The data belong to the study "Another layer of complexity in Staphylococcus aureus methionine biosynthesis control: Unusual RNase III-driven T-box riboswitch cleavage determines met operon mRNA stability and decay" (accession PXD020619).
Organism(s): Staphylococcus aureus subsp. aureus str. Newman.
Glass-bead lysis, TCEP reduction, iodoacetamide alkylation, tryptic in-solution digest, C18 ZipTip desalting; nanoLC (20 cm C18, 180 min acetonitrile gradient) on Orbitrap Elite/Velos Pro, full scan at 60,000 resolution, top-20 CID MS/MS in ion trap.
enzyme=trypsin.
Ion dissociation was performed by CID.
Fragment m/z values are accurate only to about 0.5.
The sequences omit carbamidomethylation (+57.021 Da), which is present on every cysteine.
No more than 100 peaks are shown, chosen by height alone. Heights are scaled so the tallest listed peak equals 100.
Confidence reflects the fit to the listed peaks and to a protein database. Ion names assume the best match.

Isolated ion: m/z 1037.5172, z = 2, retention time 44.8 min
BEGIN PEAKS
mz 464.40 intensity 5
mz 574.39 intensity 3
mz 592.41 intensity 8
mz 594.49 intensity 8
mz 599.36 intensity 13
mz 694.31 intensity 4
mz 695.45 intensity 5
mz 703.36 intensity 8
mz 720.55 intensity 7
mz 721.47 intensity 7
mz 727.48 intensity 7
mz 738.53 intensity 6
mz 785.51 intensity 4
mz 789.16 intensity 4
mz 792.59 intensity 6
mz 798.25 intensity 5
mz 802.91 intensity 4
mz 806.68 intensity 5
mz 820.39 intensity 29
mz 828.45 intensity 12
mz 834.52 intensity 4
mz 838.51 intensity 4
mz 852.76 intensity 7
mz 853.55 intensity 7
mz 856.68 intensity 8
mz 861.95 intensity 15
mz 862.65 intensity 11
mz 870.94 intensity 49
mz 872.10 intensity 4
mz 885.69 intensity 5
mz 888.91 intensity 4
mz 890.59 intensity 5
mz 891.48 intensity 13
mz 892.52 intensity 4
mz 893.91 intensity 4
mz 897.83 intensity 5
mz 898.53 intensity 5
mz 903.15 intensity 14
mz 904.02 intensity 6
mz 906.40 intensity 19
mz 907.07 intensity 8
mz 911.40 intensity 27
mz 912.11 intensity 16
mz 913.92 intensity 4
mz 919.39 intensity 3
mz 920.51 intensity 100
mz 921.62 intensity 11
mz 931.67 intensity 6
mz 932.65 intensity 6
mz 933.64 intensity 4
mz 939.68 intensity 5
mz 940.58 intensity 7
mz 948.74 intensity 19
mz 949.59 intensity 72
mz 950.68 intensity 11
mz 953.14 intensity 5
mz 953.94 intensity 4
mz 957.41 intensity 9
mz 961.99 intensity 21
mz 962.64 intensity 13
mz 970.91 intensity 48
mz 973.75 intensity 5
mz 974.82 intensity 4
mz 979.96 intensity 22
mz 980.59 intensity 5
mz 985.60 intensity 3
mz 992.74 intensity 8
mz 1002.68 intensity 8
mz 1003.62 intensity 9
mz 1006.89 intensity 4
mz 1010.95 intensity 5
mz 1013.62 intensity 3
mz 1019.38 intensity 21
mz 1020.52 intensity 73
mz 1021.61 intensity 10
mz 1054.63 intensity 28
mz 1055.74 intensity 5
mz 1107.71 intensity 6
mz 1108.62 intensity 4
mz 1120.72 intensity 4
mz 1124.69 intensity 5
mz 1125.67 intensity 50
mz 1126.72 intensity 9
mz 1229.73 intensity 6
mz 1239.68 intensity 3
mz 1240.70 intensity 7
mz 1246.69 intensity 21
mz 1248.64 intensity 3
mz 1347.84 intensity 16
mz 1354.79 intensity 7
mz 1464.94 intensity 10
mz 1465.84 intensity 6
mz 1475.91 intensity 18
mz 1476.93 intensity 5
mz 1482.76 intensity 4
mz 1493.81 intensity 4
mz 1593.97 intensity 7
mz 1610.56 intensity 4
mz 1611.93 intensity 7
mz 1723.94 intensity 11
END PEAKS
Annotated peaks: 599.36 is y5, 727.48 is y6 +Q, 828.45 is y7 +T, 957.41 is y8 +E, 1054.63 is y9 +P, 1125.67 is y10 +A, 1240.70 is y11 +D, 1354.79 is y12 +N, 1482.76 is y13 +Q, 1723.94 is y15 +LQ, 862.65 is y15²⁺, 464.40 is b4, 592.41 is b5 +Q, 720.55 is b6 +Q, 834.52 is b7 +N, 949.59 is b8 +D, 1020.52 is b9 +A, 1246.69 is b11 +PE, 1347.84 is b12 +T, 1475.91 is b13 +Q, 1611.93 is b14 +K[+8.0142], 870.94 is b15²⁺ +E, 970.91 is b17²⁺ +VT, 940.58 is y8-NH3, 1107.71 is y10-H2O, 574.39 is b5-H2O, 703.36 is b6-NH3, 931.67 is b8-H2O, 1002.68 is b9-H2O, 1003.62 is b9-NH3, 1229.73 is b11-NH3, 950.68 is b8 M+1, 1021.61 is b9 M+1, 1055.74 is y9 M+1, 1126.72 is y10 M+1, 1476.93 is b13 M+1
Possible identities: {"K[+8.0142]VDLQQNDAPETQK[+8.0142]EVTD": "almost certain"}
Mods: a heavy SILAC label on K1 and a heavy SILAC label on K14
Chemical formula: C73[13C]12H140N20[15N]4O35
Monoisotopic mass: 2073.0197 Da
Cleavages seen: 14 of 17
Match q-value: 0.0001
From protein: DNA-directed RNA polymerase subunit beta (rpoB, A6QEJ4)
Position in protein: 1166-1183
Species: Staphylococcus aureus
Neutral mass: 2073.020 Da
Order not shown by the fragments: K1-D3, V16-T17